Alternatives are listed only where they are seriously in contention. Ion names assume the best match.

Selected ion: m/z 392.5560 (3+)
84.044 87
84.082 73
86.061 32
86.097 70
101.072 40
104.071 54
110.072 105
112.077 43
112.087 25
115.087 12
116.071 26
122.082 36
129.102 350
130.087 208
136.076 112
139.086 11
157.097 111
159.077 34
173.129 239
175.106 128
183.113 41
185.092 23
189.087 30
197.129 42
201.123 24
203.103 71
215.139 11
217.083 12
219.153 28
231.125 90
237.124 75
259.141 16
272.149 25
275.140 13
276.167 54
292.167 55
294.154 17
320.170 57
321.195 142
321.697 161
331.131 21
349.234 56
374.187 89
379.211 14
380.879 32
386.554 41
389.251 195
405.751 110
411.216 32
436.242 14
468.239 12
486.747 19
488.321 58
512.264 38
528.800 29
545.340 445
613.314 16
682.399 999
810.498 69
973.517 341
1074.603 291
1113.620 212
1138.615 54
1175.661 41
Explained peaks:
  276.17 y2+
  389.25 y3+
  488.32 y4+
  545.34 y5+
  682.40 y6+
  810.50 y7+
  405.75 y7++
  1074.60 y9+
  203.10 b2+
  259.14 y2-NH3+
  528.80 y9-H2O++
  185.09 b2-H2O+
  613.31 b5-H2O+
  175.11 a2+
  386.55 precursor-H2O+++
  1175.66 precursor+
  129.10 int(GV-CO)
  157.10 int(GV)
  197.13 int(LT-H2O)
  215.14 int(LT)
  292.17 int(YK)
  294.15 int(HGV)
  84.08 Imm-K-NH3
  86.10 Imm-L/I
  110.07 Imm-H
  112.09 Imm-R-NH3
  136.08 Imm-Y
What it could be:
1) TTYKHGVLTR (99%)
Mass error: +0.3 ppm; Explained intensity: 59%; Bond coverage: 8 of 9; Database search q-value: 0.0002; From protein: PH and SEC7 domain-containing protein 2 (PSD2, Q9BQI7); Residues: 512-521; Taxon: Homo sapiens; Observed mass: 1174.646 Da

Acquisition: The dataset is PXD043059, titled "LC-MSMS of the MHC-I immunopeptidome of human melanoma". Sample from Homo sapiens. Sample details: extract: MHC class I immunoprecipitated peptides. Was there a digestion step? No, the peptides were measured without protease treatment. Measurements were performed with orbitrap as the instrument.